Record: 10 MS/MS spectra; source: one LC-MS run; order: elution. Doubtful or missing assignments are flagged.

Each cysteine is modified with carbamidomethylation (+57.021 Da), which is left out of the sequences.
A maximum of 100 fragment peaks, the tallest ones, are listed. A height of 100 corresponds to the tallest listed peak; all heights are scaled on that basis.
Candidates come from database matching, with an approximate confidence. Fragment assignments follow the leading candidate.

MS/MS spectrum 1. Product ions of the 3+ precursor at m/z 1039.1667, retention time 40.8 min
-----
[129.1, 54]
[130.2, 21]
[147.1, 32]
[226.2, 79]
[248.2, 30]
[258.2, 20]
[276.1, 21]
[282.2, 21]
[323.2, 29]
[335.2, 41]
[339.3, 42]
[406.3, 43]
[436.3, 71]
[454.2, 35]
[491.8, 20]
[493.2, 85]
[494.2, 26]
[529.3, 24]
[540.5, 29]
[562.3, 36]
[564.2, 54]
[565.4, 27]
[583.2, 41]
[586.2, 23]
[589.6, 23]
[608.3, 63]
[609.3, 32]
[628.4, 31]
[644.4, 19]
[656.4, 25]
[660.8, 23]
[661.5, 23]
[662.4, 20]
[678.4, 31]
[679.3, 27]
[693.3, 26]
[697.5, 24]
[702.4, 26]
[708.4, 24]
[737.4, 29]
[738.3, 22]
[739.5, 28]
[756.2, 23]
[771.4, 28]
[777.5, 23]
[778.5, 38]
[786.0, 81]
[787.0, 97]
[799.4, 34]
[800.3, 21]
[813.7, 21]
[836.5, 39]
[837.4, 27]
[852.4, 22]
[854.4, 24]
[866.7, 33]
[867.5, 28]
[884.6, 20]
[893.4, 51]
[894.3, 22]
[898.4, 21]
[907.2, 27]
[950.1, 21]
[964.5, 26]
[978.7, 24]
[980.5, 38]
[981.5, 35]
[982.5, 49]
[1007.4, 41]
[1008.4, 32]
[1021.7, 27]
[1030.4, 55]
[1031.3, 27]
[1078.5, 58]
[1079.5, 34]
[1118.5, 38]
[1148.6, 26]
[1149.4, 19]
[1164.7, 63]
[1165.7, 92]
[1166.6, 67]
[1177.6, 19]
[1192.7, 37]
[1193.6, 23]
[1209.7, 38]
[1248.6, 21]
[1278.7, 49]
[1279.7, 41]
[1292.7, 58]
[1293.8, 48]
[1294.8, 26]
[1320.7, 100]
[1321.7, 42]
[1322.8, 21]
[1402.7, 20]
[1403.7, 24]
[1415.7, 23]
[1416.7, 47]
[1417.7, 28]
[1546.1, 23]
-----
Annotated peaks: 147.1 [y1] | 276.1 [y2] | 436.3 [y3] | 493.2 [y4] | 608.3 [y5] | 893.4 [y8] | 1007.4 [y9] | 1248.6 [y11] | 737.4 [y13(2+)] | 786.0 [y14(2+)] | 898.4 [y16(2+)] | 628.4 [b5] | 854.4 [b7] | 982.5 [b9] | 491.8 [b9(2+)] | 540.5 [b10(2+)] | 1192.7 [b11] | 1320.7 [b12] | 660.8 [b12(2+)] | 129.1 [y1-18] | 258.2 [y2-18] | 226.2 [b2-18] | 708.4 [b6-17] | 964.5 [b9-18] | 836.5 [y7 or b7-18] | 494.2 [y4 iso1] | 609.3 [y5 iso1] | 894.3 [y8 iso1] | 1008.4 [y9 iso1] | 1193.6 [b11 iso1] | 1321.7 [b12 iso1]
Best match: DKVERPEAGPLQPQPPQIQNGPMN[Deamidated]GCEK, probability 95%

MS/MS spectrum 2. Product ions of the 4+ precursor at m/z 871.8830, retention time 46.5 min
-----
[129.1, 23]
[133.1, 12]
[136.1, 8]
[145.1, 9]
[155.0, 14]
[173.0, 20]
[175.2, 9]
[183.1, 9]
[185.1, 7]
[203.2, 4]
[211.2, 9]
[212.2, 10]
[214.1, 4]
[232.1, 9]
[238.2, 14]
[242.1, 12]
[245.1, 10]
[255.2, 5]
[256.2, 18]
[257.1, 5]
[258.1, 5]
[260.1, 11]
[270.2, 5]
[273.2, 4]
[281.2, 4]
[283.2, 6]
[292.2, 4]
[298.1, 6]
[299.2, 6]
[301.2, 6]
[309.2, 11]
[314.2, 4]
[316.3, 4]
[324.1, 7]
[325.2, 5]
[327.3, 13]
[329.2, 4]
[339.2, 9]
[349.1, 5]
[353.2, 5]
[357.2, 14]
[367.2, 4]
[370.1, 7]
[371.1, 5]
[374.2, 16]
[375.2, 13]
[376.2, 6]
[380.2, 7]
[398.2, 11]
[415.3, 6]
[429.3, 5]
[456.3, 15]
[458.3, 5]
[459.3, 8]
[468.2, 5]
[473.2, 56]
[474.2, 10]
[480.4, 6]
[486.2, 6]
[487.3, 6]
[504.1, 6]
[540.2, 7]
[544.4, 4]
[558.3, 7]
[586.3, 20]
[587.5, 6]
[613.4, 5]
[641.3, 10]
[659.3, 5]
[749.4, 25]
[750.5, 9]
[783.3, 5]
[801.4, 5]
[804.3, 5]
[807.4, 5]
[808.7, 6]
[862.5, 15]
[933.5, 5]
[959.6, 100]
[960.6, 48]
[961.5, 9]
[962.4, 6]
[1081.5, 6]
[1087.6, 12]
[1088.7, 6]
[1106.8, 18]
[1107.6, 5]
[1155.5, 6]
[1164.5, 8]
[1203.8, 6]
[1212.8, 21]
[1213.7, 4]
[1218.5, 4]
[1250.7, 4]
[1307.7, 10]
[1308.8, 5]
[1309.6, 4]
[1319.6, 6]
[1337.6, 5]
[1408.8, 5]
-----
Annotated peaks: 175.2 [y1] | 473.2 [y4] | 586.3 [y5] | 749.4 [y6] | 862.5 [y7] | 959.6 [y8] | 1087.6 [y9] | 544.4 [y9(2+)] | 1250.7 [y10] | 1307.7 [y11] | 1408.8 [y12] | 1106.8 [y19(2+)] | 1212.8 [y21(2+)] | 173.0 [b2] | 260.1 [b3] | 504.1 [b5] | 456.3 [y4-17] | 155.0 [b2-18] | 242.1 [b3-18] | 357.2 [b4-18] | 486.2 [b5-18] | 232.1 [a3] | 145.1 [a2 or y2(2+)] | 641.3 [y16(3+) or b7-17] | 136.1 [Y immonium] | 474.2 [y4 iso1] | 587.5 [y5 iso1] | 750.5 [y6 iso1] | 960.6 [y8 iso1] | 1088.7 [y9 iso1] | 1308.8 [y11 iso1]
Best match: DGSDEPGTAACPN[Deamidated]GSFHCTNTGYKPLYIPSNR, probability 70%; alternatively DGSDEPGTAACPNGSFHCTN[Deamidated]TGYKPLYIPSNR, probability 20%

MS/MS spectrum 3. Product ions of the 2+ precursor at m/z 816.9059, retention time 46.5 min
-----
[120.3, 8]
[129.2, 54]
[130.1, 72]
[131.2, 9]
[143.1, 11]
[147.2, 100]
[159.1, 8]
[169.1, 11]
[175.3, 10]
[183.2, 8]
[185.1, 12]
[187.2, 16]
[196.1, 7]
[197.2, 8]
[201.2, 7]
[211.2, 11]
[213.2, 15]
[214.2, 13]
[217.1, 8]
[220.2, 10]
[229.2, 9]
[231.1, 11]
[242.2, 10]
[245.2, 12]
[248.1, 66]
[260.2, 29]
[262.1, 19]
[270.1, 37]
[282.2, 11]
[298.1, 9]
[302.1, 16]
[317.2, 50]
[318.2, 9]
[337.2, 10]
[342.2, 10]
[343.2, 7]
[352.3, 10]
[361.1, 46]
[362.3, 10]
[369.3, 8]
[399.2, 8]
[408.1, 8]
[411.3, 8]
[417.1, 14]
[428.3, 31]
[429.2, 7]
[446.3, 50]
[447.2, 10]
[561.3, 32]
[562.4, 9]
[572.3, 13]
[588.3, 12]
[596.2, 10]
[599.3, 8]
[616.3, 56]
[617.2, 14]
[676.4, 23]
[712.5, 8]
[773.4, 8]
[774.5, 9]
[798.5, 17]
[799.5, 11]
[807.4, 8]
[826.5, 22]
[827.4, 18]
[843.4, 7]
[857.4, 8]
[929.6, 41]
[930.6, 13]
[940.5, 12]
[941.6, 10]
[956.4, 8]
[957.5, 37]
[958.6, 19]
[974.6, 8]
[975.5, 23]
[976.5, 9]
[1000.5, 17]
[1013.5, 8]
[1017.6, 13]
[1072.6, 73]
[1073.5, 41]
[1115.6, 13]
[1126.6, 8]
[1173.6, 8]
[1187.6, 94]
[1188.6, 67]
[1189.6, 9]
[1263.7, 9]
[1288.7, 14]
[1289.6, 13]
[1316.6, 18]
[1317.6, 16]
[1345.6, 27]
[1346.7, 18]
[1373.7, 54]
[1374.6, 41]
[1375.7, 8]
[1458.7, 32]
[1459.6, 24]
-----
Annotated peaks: 147.2 [y1] | 260.2 [y2] | 317.2 [y3] | 446.3 [y4] | 561.3 [y5] | 676.4 [y6] | 807.4 [y7] | 1017.6 [y9] | 1173.6 [y10] | 773.4 [y13(2+)] | 248.1 [b2] | 361.1 [b3] | 616.3 [b5] | 826.5 [b7] | 957.5 [b8] | 1072.6 [b9] | 1187.6 [b10] | 1316.6 [b11] | 1373.7 [b12] | 129.2 [y1-18] | 130.1 [y1-17] | 242.2 [y2-18] | 428.3 [y4-18] | 1000.5 [y9-17] | 599.3 [b5-17] | 940.5 [b8-17] | 220.2 [a2] | 588.3 [a5] | 798.5 [a7] | 1288.7 [a11] | 1345.6 [a12] | 362.3 [b3 iso1] | 447.2 [y4 iso1] | 562.4 [y5 iso1] | 617.2 [b5 iso1] | 958.6 [b8 iso1] | 1073.5 [b9 iso1] | 1188.6 [b10 iso1] | 1317.6 [b11 iso1] | 1374.6 [b12 iso1]
Best match: SCLVRPLMN[Deamidated]DEGLK, probability 99%

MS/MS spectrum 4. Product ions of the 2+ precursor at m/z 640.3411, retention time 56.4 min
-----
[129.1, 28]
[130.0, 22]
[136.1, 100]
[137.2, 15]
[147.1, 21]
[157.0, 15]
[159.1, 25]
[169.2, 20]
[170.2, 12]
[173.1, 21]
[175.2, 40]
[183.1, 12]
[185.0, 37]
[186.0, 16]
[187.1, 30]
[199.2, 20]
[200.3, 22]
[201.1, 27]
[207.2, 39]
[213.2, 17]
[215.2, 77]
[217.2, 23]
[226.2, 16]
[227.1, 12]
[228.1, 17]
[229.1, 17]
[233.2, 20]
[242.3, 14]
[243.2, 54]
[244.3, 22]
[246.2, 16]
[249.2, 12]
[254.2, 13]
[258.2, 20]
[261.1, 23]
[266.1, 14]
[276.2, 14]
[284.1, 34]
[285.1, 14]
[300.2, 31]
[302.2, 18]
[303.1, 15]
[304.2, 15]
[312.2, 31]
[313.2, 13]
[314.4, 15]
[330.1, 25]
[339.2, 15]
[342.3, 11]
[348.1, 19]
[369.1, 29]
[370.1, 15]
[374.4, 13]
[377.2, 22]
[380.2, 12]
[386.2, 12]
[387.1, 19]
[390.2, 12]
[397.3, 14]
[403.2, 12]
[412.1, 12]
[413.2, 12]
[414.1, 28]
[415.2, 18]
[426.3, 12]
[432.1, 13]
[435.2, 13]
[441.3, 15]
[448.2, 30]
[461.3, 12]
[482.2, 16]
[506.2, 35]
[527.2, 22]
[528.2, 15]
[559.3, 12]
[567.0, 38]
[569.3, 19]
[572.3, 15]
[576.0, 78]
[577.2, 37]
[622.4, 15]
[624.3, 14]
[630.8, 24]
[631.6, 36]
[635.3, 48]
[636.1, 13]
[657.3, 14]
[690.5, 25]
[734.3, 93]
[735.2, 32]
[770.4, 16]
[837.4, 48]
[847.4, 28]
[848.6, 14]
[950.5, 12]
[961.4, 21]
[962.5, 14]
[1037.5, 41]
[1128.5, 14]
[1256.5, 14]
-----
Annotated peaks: 147.1 [y1] | 276.2 [y2] | 377.2 [y3] | 448.2 [y4] | 577.2 [y5] | 690.5 [y6] | 837.4 [y7] | 950.5 [y8] | 1037.5 [y9] | 243.2 [b2] | 330.1 [b3] | 129.1 [y1-18] | 312.2 [b3-18] | 572.3 [b5-18] | 215.2 [a2] | 302.2 [a3] | 631.6 [parent-18(2+)]
Best match: IESLFIEATEK, probability 99%

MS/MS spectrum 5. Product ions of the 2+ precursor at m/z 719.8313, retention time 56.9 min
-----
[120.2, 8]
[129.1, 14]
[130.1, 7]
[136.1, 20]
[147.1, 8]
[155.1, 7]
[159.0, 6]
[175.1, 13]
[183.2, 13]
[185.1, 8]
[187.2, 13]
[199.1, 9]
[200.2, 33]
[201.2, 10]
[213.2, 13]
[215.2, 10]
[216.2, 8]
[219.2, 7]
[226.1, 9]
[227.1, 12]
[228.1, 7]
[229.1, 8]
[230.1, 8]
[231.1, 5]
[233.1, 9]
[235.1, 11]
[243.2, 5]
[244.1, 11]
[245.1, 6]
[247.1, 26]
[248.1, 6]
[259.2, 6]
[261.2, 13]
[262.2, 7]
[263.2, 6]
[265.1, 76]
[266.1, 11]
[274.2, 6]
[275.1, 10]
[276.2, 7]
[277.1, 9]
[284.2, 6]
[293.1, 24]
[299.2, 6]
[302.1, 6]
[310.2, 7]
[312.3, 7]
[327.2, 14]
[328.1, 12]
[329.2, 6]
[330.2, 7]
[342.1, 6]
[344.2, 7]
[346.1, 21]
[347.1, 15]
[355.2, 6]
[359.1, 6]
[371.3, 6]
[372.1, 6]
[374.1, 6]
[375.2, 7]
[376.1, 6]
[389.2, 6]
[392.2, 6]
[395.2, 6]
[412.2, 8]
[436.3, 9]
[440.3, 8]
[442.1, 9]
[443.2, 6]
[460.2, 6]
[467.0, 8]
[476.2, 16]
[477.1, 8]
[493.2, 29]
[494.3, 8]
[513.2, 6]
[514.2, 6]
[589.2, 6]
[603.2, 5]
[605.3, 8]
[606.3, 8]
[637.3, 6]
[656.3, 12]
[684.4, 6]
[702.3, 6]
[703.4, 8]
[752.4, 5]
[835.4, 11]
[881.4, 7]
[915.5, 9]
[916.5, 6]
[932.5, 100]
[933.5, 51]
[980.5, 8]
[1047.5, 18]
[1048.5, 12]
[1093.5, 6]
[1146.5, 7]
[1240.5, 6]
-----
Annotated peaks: 175.1 [y1] | 346.1 [y3] | 493.2 [y4] | 606.3 [y5] | 835.4 [y7] | 932.5 [y8] | 1047.5 [y9] | 1146.5 [y10] | 293.1 [b2] | 392.2 [b3] | 1093.5 [b9] | 476.2 [y4-17] | 589.2 [y5-17] | 703.4 [y6-17] | 915.5 [y8-17] | 275.1 [b2-18] | 374.1 [b3-18] | 702.3 [b6-17] | 265.1 [a2] | 120.2 [F immonium] | 136.1 [Y immonium] | 494.3 [y4 iso1] | 916.5 [y8-17 iso1] | 933.5 [y8 iso1] | 1048.5 [y9 iso1]
Best match: EYVDPN[Deamidated]NIFGNR, probability 65%; alternatively EYVDPNN[Deamidated]IFGNR, probability 35%

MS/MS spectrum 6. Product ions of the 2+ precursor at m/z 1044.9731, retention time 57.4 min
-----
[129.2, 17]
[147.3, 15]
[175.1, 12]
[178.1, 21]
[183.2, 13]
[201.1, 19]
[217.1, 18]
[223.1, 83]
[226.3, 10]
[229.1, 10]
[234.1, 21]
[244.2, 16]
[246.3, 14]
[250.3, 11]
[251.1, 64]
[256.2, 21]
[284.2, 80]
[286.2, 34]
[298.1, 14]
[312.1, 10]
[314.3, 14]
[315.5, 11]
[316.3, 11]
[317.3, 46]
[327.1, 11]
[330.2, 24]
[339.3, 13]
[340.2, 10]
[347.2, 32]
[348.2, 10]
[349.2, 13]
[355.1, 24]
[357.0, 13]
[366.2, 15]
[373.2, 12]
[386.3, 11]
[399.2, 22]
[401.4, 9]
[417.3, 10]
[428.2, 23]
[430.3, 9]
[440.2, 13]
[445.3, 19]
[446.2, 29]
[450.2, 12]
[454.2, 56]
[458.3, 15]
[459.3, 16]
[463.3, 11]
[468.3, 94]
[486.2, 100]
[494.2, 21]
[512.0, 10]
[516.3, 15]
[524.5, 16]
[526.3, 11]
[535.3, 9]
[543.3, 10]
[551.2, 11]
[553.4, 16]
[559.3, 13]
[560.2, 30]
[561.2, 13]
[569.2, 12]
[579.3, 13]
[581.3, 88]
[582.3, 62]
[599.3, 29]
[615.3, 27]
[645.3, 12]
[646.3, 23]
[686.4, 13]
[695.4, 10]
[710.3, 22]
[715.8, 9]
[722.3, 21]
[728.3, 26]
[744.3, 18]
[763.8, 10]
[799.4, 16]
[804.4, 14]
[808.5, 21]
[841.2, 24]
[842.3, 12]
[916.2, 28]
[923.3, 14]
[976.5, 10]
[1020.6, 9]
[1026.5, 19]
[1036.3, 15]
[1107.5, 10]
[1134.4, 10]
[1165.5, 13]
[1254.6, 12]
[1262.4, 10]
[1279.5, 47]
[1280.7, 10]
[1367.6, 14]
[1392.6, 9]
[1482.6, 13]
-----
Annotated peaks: 234.1 [y2] | 349.2 [y3] | 463.3 [y4] | 560.2 [y5] | 1107.5 [y9] | 1254.6 [y10] | 1367.6 [y11] | 1482.6 [y12] | 976.5 [y16(2+)] | 251.1 [b2] | 494.2 [b4] | 722.3 [b6] | 1279.5 [b10] | 1392.6 [b11] | 446.2 [y4-17] | 347.2 [b3-18] | 1262.4 [b10-17] | 223.1 [a2] | 579.3 [a5] | 561.2 [y5 iso1] | 1280.7 [b10 iso1]
Best match: HLNEIDLFHCIDPNDSK plus a sodium ion in place of a proton (+21.982 Da), site not determined, probability 90%

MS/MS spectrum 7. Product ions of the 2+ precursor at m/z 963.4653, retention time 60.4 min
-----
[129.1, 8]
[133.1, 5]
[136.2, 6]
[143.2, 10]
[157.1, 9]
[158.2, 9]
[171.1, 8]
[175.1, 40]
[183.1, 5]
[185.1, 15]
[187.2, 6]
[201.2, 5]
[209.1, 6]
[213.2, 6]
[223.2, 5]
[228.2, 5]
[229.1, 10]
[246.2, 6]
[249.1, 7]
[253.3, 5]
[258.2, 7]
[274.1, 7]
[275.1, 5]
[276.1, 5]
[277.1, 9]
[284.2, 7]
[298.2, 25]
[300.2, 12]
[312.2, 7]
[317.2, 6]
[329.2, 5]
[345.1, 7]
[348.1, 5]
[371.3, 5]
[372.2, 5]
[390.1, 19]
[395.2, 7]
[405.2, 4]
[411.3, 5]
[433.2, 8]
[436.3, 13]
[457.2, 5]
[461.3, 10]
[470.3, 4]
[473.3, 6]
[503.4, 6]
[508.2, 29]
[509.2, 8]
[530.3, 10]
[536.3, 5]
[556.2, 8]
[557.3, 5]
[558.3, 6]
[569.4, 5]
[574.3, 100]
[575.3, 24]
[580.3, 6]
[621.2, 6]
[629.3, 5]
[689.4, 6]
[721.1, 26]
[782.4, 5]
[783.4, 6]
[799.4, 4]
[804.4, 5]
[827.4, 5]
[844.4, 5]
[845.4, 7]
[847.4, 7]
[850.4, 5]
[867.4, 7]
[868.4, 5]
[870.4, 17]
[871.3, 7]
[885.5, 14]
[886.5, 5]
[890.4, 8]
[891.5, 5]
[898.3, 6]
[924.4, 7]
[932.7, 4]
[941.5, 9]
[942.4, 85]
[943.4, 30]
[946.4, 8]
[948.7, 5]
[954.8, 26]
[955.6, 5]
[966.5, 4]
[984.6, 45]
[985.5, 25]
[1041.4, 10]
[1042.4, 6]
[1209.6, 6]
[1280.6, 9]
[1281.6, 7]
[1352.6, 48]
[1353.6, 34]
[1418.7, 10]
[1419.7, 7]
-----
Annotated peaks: 175.1 [y1] | 246.2 [y2] | 317.2 [y3] | 473.3 [y5] | 574.3 [y6] | 689.4 [y7] | 885.5 [y9] | 984.6 [y10] | 1418.7 [y14] | 171.1 [b2] | 284.2 [b3] | 371.3 [b4] | 508.2 [b5] | 827.4 [b8] | 942.4 [b9] | 1041.4 [b10] | 1352.6 [b13] | 157.1 [y1-18] | 228.2 [y2-18] | 229.1 [y2-17] | 300.2 [y3-17] | 556.2 [y6-18] | 966.5 [y10-18] | 924.4 [b9-18] | 143.2 [a2] | 799.4 [a8] | 1209.6 [a12] | 954.8 [parent-18(2+)] | 509.2 [b5 iso1] | 575.3 [y6 iso1] | 886.5 [y9 iso1] | 943.4 [b9 iso1] | 985.5 [y10 iso1] | 1042.4 [b10 iso1] | 1353.6 [b13 iso1] | 1419.7 [y14 iso1]
Best match: GLLSDSMTDVPVDTGVAAR with a sodium ion in place of a proton (+21.982 Da) (unlocalised), probability 90%

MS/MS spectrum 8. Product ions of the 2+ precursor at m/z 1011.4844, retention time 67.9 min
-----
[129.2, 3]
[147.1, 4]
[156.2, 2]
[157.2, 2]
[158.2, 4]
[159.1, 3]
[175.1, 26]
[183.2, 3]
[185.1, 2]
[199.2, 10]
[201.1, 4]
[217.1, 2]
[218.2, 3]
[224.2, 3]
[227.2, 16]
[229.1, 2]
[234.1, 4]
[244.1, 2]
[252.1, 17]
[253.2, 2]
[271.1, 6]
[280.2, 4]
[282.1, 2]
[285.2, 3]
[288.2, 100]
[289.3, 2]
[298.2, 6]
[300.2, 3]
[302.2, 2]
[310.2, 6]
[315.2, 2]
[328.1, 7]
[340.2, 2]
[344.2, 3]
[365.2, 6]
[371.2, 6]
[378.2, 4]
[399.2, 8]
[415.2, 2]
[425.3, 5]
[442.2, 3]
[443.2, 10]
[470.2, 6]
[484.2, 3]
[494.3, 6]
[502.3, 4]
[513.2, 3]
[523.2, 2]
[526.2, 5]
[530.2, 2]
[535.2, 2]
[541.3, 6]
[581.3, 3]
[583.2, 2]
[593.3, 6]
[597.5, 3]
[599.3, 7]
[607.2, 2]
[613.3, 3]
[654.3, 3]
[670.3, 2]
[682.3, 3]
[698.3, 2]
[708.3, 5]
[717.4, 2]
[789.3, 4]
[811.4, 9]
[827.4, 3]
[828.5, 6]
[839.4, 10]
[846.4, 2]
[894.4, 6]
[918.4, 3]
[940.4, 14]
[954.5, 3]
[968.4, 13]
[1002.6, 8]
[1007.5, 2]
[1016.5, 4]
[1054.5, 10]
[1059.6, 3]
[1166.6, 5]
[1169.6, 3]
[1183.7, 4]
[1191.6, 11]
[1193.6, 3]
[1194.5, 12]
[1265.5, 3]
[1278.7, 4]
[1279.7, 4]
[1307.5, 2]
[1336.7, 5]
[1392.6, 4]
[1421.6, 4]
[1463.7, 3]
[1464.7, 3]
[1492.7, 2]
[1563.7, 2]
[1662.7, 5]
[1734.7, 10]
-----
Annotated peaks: 175.1 [y1] | 288.2 [y2] | 828.5 [y7] | 1054.5 [y9] | 1183.7 [y10] | 954.5 [y16(2+)] | 252.1 [b3] | 399.2 [b4] | 470.2 [b5] | 541.3 [b6] | 839.4 [b8] | 968.4 [b9] | 1194.5 [b11] | 1307.5 [b12] | 1734.7 [b16] | 157.2 [y1-18] | 158.2 [y1-17] | 698.3 [y6-17] | 234.1 [b3-18] | 523.2 [b6-18] | 670.3 [b7-18] | 224.2 [a3] | 371.2 [a4] | 442.2 [a5] | 940.4 [a9] | 1392.6 [a13] | 811.4 [a8 or y7-17]
Best match: GGHFAAFEEPELLAQDIR with a sodium ion in place of a proton (+21.982 Da) (unlocalised), probability 90%

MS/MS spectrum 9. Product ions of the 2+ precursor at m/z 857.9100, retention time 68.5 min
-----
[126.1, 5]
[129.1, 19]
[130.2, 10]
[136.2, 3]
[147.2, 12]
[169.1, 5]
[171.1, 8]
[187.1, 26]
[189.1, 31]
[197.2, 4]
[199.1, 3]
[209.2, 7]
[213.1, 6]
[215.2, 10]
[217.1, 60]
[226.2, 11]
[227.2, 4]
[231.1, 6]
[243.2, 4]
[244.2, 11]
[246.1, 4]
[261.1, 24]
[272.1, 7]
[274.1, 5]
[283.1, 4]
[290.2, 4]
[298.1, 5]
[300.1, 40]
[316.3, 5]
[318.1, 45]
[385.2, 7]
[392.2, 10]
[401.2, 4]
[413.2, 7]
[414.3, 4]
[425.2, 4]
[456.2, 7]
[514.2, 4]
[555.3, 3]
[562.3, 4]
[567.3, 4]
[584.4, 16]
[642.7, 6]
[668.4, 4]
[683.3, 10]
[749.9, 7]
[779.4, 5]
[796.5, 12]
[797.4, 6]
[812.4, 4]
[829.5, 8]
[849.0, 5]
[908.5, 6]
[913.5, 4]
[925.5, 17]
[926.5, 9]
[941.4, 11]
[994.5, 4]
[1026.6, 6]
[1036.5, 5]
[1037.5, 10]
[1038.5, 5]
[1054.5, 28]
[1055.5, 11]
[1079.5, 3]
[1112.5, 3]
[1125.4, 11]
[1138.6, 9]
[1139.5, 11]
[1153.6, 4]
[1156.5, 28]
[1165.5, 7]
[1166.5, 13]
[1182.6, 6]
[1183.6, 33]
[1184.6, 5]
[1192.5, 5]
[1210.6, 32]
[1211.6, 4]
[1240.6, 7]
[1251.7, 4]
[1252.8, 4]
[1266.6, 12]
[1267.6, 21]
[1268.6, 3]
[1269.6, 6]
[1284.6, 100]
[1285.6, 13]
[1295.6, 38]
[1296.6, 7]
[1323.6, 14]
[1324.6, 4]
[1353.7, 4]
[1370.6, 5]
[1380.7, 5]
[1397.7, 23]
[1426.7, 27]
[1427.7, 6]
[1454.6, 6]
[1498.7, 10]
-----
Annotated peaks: 147.2 [y1] | 261.1 [y2] | 392.2 [y3] | 562.3 [y5] | 925.5 [y8] | 1183.6 [y10] | 1284.6 [y11] | 1397.7 [y12] | 1498.7 [y13] | 749.9 [y13(2+)] | 217.1 [b2] | 318.1 [b3] | 941.4 [b8] | 1153.6 [b10] | 1210.6 [b11] | 1323.6 [b12] | 1454.6 [b13] | 129.1 [y1-18] | 243.2 [y2-18] | 908.5 [y8-17] | 1037.5 [y9-17] | 1165.5 [y10-18] | 1166.5 [y10-17] | 1266.6 [y11-18] | 1267.6 [y11-17] | 1380.7 [y12-17] | 199.1 [b2-18] | 300.1 [b3-18] | 413.2 [b4-18] | 514.2 [b5-18] | 1192.5 [b11-18] | 189.1 [a2] | 290.2 [a3] | 1182.6 [a11] | 1295.6 [a12] | 1426.7 [a13] | 1054.5 [b9 or y9] | 849.0 [parent-18(2+)] | 926.5 [y8 iso1] | 1038.5 [y9-17 iso1] | 1184.6 [y10 iso1] | 1211.6 [b11 iso1] | 1268.6 [y11-17 iso1] | 1285.6 [y11 iso1] | 1324.6 [b12 iso1]
Best match: SETITEEELVGLMNK, carrying a sodium ion in place of a proton (+21.982 Da) at an undetermined site, probability 90%

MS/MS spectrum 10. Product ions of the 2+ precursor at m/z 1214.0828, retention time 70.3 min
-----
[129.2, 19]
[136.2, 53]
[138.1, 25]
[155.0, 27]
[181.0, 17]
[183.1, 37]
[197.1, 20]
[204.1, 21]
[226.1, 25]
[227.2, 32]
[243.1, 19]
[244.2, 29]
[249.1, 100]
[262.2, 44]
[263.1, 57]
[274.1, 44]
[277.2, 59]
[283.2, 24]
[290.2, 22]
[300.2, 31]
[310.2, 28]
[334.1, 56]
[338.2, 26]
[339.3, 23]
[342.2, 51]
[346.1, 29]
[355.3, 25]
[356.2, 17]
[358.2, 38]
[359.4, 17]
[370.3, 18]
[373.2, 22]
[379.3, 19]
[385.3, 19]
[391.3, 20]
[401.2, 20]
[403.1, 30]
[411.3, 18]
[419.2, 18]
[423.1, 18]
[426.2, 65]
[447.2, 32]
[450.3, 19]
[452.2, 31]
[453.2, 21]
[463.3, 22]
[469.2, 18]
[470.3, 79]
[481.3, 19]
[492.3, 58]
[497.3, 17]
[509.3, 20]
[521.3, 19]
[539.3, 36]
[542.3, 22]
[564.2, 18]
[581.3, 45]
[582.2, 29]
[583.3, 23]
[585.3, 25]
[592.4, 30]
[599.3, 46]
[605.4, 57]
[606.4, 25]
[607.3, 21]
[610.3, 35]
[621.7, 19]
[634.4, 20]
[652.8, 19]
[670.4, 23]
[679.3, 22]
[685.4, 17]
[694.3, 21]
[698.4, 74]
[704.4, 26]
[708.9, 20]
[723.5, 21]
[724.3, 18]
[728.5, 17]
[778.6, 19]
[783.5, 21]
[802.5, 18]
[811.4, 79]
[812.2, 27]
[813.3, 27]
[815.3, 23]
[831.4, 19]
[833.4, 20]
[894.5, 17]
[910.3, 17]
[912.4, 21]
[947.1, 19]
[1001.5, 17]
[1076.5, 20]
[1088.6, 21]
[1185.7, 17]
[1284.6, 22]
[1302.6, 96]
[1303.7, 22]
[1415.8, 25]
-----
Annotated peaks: 262.2 [y2] | 391.3 [y3] | 492.3 [y4] | 605.4 [y5] | 704.4 [y6] | 833.4 [y7] | 1076.5 [y9] | 1302.6 [y11] | 1415.8 [y12] | 277.2 [b2] | 539.3 [b4] | 610.3 [b5] | 723.5 [b6] | 129.2 [y1-18] | 244.2 [y2-18] | 373.2 [y3-18] | 521.3 [b4-18] | 592.4 [b5-18] | 249.1 [a2] | 136.2 [Y immonium] | 606.4 [y5 iso1] | 1303.7 [y11 iso1]
Best match: LYFDALECLPEDKEVLTEDK, probability 99%

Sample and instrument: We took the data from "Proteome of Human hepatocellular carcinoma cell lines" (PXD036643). Sample source (organism): Homo sapiens. Cells lysed in T-PER with sonication, FASP trypsin digestion, high-pH reversed-phase tip fractionation into six fractions; nanoLC C18 80-min gradient on Orbitrap Fusion Lumos, DDA with HCD and ion-trap MS2. Experimental condition: run type: fraction series; strain: HCCLM3; material: cultured cells; health: hepatocellular carcinoma; medium: DMEM with 10% fetal bovine serum; extract: whole-cell lysate tryptic peptides, high-pH reversed-phase fractionated; fraction: 3. The proteins were cleaved with trypsin. Note that fragmentation was by HCD. Fragments were measured at unit resolution, so match them within 0.5 m/z.